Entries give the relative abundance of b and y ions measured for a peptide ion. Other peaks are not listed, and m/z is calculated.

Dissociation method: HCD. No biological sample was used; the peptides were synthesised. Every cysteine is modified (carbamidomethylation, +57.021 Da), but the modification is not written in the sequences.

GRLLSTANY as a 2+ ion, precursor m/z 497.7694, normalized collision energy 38
m/z 182.081 | RelativeIntensity 100 | label y1 / m/z 214.130 | RelativeIntensity 27 | label b2 / m/z 296.124 | RelativeIntensity 25 | label y2 / m/z 327.214 | RelativeIntensity 25 | label b3 / m/z 440.298 | RelativeIntensity 51 | label b4 / m/z 527.330 | RelativeIntensity 43 | label b5 / m/z 628.378 | RelativeIntensity 100 | label b6 / m/z 699.415 | RelativeIntensity 96 | label b7
m/z 813.458 | RelativeIntensity 97 | label b8

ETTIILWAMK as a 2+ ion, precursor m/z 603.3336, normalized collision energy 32
m/z 147.113 | RelativeIntensity 15 | label y1 / m/z 231.098 | RelativeIntensity 9 | label b2 / m/z 278.153 | RelativeIntensity 20 | label y2 / m/z 332.145 | RelativeIntensity 7 | label b3 / m/z 349.190 | RelativeIntensity 31 | label y3 / m/z 437.765 | RelativeIntensity 1 | label y7²⁺ / m/z 445.229 | RelativeIntensity 3 | label b4 / m/z 535.270 | RelativeIntensity 46 | label y4
m/z 558.313 | RelativeIntensity 2 | label b5 / m/z 648.354 | RelativeIntensity 67 | label y5 / m/z 761.438 | RelativeIntensity 100 | label y6 / m/z 874.522 | RelativeIntensity 22 | label y7 / m/z 975.570 | RelativeIntensity 23 | label y8 / m/z 1076.617 | RelativeIntensity 1 | label y9

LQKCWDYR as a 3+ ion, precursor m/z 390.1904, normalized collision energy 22
m/z 175.119 | RelativeIntensity 4 | label y1 / m/z 227.108 | RelativeIntensity 1 | label y3²⁺ / m/z 242.150 | RelativeIntensity 13 | label b2 / m/z 265.641 | RelativeIntensity 2 | label b4²⁺ / m/z 320.148 | RelativeIntensity 1 | label y4²⁺ / m/z 338.182 | RelativeIntensity 100 | label y2 / m/z 358.681 | RelativeIntensity 3 | label b5²⁺ / m/z 370.245 | RelativeIntensity 1 | label b3
m/z 400.163 | RelativeIntensity 11 | label y5²⁺ / m/z 416.195 | RelativeIntensity 6 | label b6²⁺ / m/z 453.209 | RelativeIntensity 26 | label y3 / m/z 464.211 | RelativeIntensity 100 | label y6²⁺ / m/z 528.240 | RelativeIntensity 72 | label y7²⁺ / m/z 530.276 | RelativeIntensity 2 | label b4 / m/z 639.289 | RelativeIntensity 16 | label y4 / m/z 799.319 | RelativeIntensity 27 | label y5
m/z 927.414 | RelativeIntensity 1 | label y6

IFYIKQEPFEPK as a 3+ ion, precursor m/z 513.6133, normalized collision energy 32
m/z 147.113 | RelativeIntensity 8 | label y1 / m/z 244.166 | RelativeIntensity 100 | label y2 / m/z 261.160 | RelativeIntensity 25 | label b2 / m/z 309.168 | RelativeIntensity 6 | label y5²⁺ / m/z 373.208 | RelativeIntensity 4 | label y3 / m/z 424.223 | RelativeIntensity 8 | label b3 / m/z 437.719 | RelativeIntensity 1 | label y7²⁺ / m/z 501.766 | RelativeIntensity 44 | label y8²⁺
m/z 520.277 | RelativeIntensity 5 | label y4 / m/z 537.307 | RelativeIntensity 1 | label b4 / m/z 558.308 | RelativeIntensity 18 | label y9²⁺ / m/z 617.329 | RelativeIntensity 51 | label y5 / m/z 639.840 | RelativeIntensity 39 | label y10²⁺ / m/z 648.337 | RelativeIntensity 1 | label b10²⁺ / m/z 713.374 | RelativeIntensity 43 | label y11²⁺ / m/z 746.372 | RelativeIntensity 17 | label y6
m/z 874.430 | RelativeIntensity 39 | label y7 / m/z 922.503 | RelativeIntensity 1 | label b7 / m/z 1002.525 | RelativeIntensity 46 | label y8 / m/z 1115.609 | RelativeIntensity 10 | label y9

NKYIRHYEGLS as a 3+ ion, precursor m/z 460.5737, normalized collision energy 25
m/z 106.050 | RelativeIntensity 28 | label y1 / m/z 110.071 | RelativeIntensity 1 | label imm H / m/z 136.074 | RelativeIntensity 2 | label imm Y / m/z 219.134 | RelativeIntensity 2 | label y2 / m/z 243.145 | RelativeIntensity 2 | label b2 / m/z 338.200 | RelativeIntensity 1 | label b5²⁺ / m/z 406.208 | RelativeIntensity 2 | label b3 / m/z 406.730 | RelativeIntensity 3 | label b6²⁺
m/z 488.262 | RelativeIntensity 5 | label b7²⁺ / m/z 519.293 | RelativeIntensity 1 | label b4 / m/z 552.783 | RelativeIntensity 9 | label b8²⁺ / m/z 569.288 | RelativeIntensity 2 | label y9²⁺ / m/z 581.294 | RelativeIntensity 100 | label b9²⁺ / m/z 633.336 | RelativeIntensity 1 | label y10²⁺ / m/z 637.836 | RelativeIntensity 64 | label b10²⁺ / m/z 675.394 | RelativeIntensity 1 | label b5
m/z 812.453 | RelativeIntensity 1 | label b6 / m/z 1161.580 | RelativeIntensity 1 | label b9